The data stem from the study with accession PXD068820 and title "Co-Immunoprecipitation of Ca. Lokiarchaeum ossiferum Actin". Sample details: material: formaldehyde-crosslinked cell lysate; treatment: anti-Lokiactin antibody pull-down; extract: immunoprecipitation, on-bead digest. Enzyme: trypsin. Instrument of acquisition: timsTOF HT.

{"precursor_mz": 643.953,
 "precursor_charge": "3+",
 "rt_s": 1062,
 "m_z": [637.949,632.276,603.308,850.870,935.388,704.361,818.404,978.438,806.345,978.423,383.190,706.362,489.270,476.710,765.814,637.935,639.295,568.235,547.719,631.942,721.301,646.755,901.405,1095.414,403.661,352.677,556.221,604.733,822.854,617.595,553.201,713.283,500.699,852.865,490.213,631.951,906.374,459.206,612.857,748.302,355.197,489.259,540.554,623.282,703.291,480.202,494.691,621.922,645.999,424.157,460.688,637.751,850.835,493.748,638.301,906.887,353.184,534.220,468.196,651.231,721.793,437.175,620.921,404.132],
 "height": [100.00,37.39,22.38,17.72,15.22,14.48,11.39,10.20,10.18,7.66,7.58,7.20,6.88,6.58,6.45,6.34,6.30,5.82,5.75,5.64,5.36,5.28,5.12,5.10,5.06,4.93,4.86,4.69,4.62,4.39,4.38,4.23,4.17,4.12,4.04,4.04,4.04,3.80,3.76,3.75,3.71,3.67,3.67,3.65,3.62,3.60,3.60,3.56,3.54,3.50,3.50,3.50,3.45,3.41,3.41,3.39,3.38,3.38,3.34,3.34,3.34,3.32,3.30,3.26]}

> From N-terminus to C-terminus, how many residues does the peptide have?
Residue count: 17.

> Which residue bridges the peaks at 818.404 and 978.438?
Spacing 160.034 -> cysteine (C) with carbamidomethylation, residue mass 160.031.

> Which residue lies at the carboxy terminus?
K (lysine).

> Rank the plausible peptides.
* QTGLGHNDEC(+57.02)NTNVNEK: 0.99

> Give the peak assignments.
352.677 → y6++
383.190 → b4-NH3
424.157 → internal GHND
468.196 → b9-NH3++
476.710 → b9++
489.270 → y4
547.719 → b10-H2O++
603.308 → y5
604.733 → b11-H2O++
637.949 → p-H2O+++
704.361 → y6
721.301 → b13++
765.814 → y13++
806.345 → b8-NH3
818.404 → y7
850.870 → y15++
901.405 → y16++
935.388 → b9-NH3
978.438 → y8
1095.414 → b10-NH3